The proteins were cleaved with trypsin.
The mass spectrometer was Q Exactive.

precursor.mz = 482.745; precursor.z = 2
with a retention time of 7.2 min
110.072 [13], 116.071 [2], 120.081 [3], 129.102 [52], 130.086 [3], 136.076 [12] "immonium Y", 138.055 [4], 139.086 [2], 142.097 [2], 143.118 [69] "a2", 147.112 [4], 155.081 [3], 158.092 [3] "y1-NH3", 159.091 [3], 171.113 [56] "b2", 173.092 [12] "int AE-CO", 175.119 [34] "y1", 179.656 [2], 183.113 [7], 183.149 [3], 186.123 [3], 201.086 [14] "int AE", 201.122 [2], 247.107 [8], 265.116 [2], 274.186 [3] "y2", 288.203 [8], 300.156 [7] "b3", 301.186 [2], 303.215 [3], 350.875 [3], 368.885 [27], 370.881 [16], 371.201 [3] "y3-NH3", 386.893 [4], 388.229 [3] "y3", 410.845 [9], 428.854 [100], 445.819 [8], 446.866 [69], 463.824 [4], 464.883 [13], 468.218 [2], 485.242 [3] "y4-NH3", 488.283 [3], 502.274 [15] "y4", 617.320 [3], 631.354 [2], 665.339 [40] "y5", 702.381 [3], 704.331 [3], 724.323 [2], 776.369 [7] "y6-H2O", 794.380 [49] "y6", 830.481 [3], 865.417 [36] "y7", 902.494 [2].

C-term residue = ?
R, arginine.

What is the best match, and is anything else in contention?
VAEYNNVR (confidence 99%)

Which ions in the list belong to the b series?
b2 and b3.

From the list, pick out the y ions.
y1, y2, y3, y4, y5, y6 and y7.

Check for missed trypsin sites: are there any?
Count: 0.

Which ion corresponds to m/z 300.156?
For m/z 300.156, the assignment is b3: the first 3 residues (VAE), charge 1+.